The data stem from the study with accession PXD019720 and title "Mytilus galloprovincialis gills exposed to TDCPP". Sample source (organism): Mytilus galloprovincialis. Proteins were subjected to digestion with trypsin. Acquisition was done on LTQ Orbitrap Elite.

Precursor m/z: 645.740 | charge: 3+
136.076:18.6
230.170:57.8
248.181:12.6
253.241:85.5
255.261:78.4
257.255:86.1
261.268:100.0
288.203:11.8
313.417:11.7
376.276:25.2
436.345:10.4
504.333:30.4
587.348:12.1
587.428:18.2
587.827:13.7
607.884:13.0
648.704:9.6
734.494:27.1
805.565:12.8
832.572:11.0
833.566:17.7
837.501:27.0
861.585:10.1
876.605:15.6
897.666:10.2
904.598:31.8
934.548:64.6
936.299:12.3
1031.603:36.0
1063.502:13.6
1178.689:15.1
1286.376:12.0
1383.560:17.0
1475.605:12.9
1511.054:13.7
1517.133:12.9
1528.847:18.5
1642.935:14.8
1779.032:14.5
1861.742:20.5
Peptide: (tmt)-K(tmt)FVAPPGYIQK(tmt)
Assignment confidence: 0.99
Other possibilities: none close
Mods: a TMT 6/10/11-plex tag on the N-terminus, a TMT 6/10/11-plex tag on K1 and a TMT 6/10/11-plex tag on K11
Molecular formula: C85[13C]12H154N17[15N]3O20
Bonds covered: 8 of 10
Source protein: Vacuolar protein sorting-associated protein 13A/C (MGAL_10B070249, A0A8B6GML2)
Species: Mytilus galloprovincialis
Precursor neutral mass: 1934.198 Da
Residues whose order the peaks leave open: G7-I9
Annotation: 136.076 (imm Y), 230.170 (whole tag), 376.276 (y1), 504.333 (y2), 587.428 (b1), 734.494 (b2), 805.565 (a3), 833.566 (b3), 837.501 (y5), 876.605 (a4), 904.598 (b4), 934.548 (y6), 1031.603 (y7)